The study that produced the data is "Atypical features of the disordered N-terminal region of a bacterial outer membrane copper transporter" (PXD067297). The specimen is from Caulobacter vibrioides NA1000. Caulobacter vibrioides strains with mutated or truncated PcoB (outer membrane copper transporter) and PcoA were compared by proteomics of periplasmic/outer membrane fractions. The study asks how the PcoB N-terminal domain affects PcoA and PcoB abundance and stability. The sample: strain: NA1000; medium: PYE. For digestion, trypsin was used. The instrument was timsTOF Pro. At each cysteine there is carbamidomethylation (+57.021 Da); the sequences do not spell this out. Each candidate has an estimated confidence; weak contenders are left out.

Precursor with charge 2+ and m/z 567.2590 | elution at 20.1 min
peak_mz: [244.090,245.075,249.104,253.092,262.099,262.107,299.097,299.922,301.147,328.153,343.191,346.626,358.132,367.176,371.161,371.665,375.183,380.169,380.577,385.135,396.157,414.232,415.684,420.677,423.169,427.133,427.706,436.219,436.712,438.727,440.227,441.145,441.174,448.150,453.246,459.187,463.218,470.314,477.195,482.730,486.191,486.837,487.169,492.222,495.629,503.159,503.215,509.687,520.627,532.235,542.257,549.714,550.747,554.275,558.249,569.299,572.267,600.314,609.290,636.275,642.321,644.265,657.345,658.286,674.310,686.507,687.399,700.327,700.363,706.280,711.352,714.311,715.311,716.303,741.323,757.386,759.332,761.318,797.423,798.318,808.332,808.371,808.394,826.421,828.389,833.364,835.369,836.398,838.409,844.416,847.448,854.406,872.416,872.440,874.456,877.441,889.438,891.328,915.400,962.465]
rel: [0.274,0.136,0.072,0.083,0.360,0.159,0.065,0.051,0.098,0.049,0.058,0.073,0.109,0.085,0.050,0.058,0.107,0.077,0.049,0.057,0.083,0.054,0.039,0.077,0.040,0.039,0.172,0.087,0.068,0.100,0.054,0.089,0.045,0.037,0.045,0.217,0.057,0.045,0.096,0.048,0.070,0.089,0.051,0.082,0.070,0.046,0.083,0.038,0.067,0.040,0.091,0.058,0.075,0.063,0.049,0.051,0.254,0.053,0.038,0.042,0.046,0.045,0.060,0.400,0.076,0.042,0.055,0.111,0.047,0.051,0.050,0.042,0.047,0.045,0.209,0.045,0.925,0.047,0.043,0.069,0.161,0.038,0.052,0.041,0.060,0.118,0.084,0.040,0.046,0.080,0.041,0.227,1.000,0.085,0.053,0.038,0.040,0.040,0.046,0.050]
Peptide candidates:
1. DGKPMETIQD 40%
Matched peaks:
262.099: y2
375.183: y3
833.364: y7
301.147: b3
658.286: b6
759.332: b7
380.169: b7^2
872.416: b8
436.712: b8^2
244.090: y2-H2O
245.075: y2-NH3
741.323: b7-H2O
371.161: b7-H2O^2
854.406: b8-H2O
427.706: b8-H2O^2
492.222: b9-NH3^2
844.416: a8
558.249: p-H2O^2
459.187: internal-PMET
700.327: internal-PMETIQ